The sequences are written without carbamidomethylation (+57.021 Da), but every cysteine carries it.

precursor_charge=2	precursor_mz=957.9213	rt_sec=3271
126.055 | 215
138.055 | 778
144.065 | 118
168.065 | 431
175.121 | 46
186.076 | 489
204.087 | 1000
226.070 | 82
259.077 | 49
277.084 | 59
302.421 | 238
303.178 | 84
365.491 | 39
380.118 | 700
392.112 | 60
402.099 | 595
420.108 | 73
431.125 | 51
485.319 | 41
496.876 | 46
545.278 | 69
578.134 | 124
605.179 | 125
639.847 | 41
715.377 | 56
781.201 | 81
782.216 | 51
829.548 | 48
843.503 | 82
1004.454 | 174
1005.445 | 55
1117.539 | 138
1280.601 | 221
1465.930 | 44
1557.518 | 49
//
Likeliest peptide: M[Oxidation]EDSGVYLCEGINQAGR [90%]
Theoretical neutral mass: 1913.8248 Da
Precursor mass error: +1.7 ppm
Matched intensity: 15%
Species: Homo sapiens
Fragment annotation:
mz,ion
175.121,y1
259.077,b2-H2O
277.084,b2
303.178,y3
392.112,b3
545.278,y5
715.377,y7
1004.454,y9
1117.539,y10
1280.601,y11

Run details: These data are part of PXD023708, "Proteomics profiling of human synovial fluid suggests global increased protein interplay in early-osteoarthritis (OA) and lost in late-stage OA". The origin of the sample is Homo sapiens. Conditions of this sample: material: synovial fluid; clinical group: knee osteoarthritis. The digestion used trypsin. Instrument: Q Exactive HF-X (fragmentation by HCD).